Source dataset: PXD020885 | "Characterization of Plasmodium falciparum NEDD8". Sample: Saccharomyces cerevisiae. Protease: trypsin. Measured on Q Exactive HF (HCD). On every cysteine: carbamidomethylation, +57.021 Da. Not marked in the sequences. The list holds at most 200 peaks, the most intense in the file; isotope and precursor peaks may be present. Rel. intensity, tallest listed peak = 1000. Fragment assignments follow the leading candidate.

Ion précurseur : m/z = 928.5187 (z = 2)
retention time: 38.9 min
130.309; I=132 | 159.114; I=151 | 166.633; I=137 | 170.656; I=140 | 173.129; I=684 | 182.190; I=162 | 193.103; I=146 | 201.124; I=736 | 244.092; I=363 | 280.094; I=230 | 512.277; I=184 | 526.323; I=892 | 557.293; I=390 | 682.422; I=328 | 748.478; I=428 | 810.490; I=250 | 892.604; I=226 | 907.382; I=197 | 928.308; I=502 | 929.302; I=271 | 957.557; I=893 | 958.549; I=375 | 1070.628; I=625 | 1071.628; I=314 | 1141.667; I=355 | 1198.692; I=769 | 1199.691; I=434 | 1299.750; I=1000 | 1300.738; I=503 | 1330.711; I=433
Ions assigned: 526.32 (y5) | 682.42 (y6) | 810.49 (y7) | 957.56 (y8) | 1070.63 (y9) | 1141.67 (y10) | 1198.69 (y11) | 1299.75 (y12) | 201.12 (b2) | 557.29 (b5) | 1330.71 (b12) | 173.13 (a2) | 244.09 (int. EN) | 1071.63 (y9 iso1) | 1199.69 (y11 iso1)
Candidate sequences: {"SLENLTGALFQRPPLIS": "near certain, 99%"}
Modified residues: none
Formula: C84H138N22O25
Precursor mass error: +1.3 ppm
Bond coverage: 9 of 16
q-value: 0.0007
Protein: H/ACA ribonucleoprotein complex subunit CBF5 (CBF5, P33322)
Species: Saccharomyces cerevisiae
Observed mass: 1855.023 Da
Specificity: one end was not made by the enzyme
Order not fixed by the main ion series: S1-L2, E3-L5, P13-S17